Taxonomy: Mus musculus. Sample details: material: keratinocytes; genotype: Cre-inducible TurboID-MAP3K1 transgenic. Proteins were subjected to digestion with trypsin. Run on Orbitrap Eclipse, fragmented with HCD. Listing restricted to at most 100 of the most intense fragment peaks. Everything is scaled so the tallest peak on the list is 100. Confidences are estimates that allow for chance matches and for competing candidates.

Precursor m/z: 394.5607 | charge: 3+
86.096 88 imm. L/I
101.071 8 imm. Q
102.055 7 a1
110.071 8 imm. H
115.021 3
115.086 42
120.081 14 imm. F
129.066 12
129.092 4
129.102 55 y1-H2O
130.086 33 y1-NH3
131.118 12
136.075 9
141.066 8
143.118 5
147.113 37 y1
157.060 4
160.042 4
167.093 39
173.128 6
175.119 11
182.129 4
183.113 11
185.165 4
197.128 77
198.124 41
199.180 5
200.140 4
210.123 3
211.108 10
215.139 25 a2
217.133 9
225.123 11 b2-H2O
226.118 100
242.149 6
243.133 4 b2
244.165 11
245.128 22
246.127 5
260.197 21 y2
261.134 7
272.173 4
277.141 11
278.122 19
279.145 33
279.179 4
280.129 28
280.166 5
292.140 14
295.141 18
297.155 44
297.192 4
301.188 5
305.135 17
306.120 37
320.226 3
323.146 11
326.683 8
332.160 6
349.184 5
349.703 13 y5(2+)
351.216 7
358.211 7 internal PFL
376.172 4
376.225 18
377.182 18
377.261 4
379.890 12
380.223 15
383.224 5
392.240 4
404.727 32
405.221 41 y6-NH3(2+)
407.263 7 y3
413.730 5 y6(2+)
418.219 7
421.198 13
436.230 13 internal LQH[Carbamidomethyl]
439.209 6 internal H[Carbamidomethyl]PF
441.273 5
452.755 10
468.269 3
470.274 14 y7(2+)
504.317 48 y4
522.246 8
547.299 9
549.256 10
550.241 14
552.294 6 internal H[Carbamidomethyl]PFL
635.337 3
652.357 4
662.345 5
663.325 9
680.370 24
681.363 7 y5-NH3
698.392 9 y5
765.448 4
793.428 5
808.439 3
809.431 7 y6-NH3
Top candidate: ELLQH[Carbamidomethyl]PFLK (0.90)
PTMs: carbamidomethylation on H5 | Elemental formula: C56H88N14O14 | Calculated mass: 1180.6604 Da | Backbone bonds with an ion: 7 of 8 | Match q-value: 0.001 | Precursor neutral mass: 1180.660 Da